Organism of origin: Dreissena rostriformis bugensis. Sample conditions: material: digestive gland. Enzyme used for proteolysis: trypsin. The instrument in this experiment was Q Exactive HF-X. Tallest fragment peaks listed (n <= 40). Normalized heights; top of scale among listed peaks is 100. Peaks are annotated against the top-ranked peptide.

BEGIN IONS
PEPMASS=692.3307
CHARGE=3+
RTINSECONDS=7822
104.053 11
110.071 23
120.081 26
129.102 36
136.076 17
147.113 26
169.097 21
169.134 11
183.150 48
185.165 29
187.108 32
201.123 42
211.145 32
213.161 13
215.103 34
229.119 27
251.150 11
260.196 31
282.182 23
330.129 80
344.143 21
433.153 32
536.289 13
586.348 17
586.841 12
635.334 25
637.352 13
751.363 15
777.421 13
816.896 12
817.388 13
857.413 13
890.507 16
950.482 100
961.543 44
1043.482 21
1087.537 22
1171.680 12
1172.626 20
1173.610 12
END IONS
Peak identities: y1+ = 147.11 | y2+ = 260.20 | y5+ = 637.35 | y8+ = 950.48 | y9+ = 1087.54 | y12++ = 751.36 | y13++ = 816.90 | b2+ = 215.10 | b3+ = 330.13 | y1-H2O+ = 129.10 | a2+ = 187.11 | internal DI-CO = 201.12 | internal DI = 229.12 | internal IH = 251.15 | internal DDI = 344.14 | internal MWD = 433.15 | imm(M) = 104.05 | imm(H) = 110.07 | imm(F) = 120.08
Sequences that fit:
- VDDIMWDIHPTDTFELK 99%
Modifications: none | Chemical formula: C94H139N21O30S | Monoisotopic mass: 2073.9717 Da | Precursor error: -0.7 ppm | Explained intensity: 58% | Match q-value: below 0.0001 | Observed mass: 2073.970 Da | Order taken from the database: V1-D2, W6-I8, P10-D12, T13-E15